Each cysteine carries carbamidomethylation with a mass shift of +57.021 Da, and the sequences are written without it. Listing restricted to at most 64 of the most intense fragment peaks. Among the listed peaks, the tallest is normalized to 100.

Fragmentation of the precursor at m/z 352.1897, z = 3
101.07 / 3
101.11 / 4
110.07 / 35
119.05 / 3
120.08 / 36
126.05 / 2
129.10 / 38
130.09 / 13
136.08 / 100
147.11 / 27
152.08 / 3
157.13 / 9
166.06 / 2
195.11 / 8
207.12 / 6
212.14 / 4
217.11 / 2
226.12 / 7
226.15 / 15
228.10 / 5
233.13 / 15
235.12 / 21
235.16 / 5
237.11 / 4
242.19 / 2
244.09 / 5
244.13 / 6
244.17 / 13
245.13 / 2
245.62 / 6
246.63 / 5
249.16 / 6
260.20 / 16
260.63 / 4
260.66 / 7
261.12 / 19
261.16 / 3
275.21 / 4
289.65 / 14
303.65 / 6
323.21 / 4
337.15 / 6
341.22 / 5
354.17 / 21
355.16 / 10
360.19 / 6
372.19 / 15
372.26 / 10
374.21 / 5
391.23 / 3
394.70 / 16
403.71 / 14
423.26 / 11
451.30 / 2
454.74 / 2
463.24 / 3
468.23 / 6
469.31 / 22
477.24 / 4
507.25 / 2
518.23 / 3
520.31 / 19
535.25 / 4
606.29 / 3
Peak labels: imm(Q) at 101.07, a1 at 101.11, y1-H2O at 129.10, y1-NH3 at 130.09, imm(Y) at 136.08, y1 at 147.11, b2-H2O at 226.12, y2-H2O at 242.19, b2 at 244.13, y2 at 260.20, y4²⁺ at 260.66, b3-NH3 at 355.16, b3 at 372.19, int PYL at 374.21, y3 at 423.26, a4 at 507.25, b4-NH3 at 518.23, y4 at 520.31, b4 at 535.25
Potential peptides: {"KDQYPYLK": 0.99}
Molecular formula: C50H75N11O14
Monoisotopic mass: 1053.5495 Da
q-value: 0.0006
Protein match: Perilipin-2 (PLIN2, Q99541)
Protein positions: 37-44
Measured neutral mass: 1053.547 Da
Order taken from the database: K1-D2

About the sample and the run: Digested with trypsin. The mass spectrometer was Orbitrap Exploris 480.